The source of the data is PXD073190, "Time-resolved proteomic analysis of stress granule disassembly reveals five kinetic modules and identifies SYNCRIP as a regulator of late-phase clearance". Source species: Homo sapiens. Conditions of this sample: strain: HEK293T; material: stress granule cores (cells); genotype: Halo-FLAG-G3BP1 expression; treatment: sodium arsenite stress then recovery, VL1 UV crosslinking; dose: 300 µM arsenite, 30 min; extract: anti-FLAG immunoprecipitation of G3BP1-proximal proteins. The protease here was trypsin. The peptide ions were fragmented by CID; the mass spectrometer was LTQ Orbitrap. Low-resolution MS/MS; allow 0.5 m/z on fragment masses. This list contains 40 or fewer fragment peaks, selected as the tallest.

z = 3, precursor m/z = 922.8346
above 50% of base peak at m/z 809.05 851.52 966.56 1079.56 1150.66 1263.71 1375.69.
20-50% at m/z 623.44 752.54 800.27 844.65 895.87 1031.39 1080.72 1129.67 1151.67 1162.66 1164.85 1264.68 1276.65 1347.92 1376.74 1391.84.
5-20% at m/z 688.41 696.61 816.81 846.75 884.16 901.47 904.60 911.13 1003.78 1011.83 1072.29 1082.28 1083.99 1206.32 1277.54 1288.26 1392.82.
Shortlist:
* LLRDYQELMNVKLALDVEIATYR 0.99
Mods: none; Elemental formula: C124H204N32O37S; Calculated monoisotopic mass: 2765.4786 Da; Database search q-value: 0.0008; Precursor neutral mass: 2765.482 Da; Order taken from the database: L1-M9, V17-E18, I19-A20, T21-R23
Explained peaks: 623.44 [y5], 688.41 [b11++], 696.61 [y12++], 752.54 [b12++ or y6], 809.05 [b13++], 844.65 [b14++], 851.52 [y7], 901.47 [b7-NH3 or b15++], 966.56 [y8], 1079.56 [y9], 1080.72 [y9 iso1], 1150.66 [y10], 1151.67 [y10 iso1], 1162.66 [b9], 1164.85 [b20++], 1206.32 [b21-H2O++], 1263.71 [y11], 1264.68 [y11 iso1], 1276.65 [b10], 1277.54 [b10 iso1], 1375.69 [b11], 1376.74 [b11 iso1], 1391.84 [y12], 1392.82 [y12 iso1]